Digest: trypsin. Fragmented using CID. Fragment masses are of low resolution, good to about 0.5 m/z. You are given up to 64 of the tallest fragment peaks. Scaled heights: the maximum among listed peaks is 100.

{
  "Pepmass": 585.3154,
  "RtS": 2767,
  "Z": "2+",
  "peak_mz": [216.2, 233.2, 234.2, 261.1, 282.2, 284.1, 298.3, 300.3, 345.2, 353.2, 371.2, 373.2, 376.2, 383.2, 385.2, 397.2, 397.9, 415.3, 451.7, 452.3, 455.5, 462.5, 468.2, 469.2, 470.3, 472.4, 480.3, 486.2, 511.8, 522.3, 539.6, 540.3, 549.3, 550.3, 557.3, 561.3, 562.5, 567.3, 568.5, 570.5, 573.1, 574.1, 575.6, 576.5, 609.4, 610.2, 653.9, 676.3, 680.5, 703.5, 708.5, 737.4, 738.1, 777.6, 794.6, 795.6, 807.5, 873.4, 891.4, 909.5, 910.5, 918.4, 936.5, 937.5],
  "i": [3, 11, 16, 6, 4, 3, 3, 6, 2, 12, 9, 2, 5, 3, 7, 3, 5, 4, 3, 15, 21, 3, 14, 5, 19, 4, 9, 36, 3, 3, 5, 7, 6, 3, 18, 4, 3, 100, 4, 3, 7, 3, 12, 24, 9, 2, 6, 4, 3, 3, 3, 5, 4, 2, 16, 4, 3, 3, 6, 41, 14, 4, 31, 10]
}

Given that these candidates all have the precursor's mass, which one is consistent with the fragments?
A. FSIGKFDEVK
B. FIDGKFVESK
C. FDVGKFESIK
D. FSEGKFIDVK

B. b and y ions with a match: 7 for A, 16 for B, 4 for C and 4 for D.

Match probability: 0.99
Ion assignments:
- y8, 909.5
- b8, 936.5
- prec-H2O^2, 576.5
- y8^2, 455.5
- y2, 234.2
- y7, 794.6
- y8 iso1, 910.5
- a2, 233.2
- b8 iso1, 937.5
- y5, 609.4
- y8-H2O, 891.4
- b3, 376.2
- y6, 737.4
- b5, 561.3
- y7 iso1, 795.6
- b4-H2O, 415.3
- b7, 807.5
- y2-H2O, 216.2
- b6, 708.5
- y5 iso1, 610.2
- y3-H2O, 345.2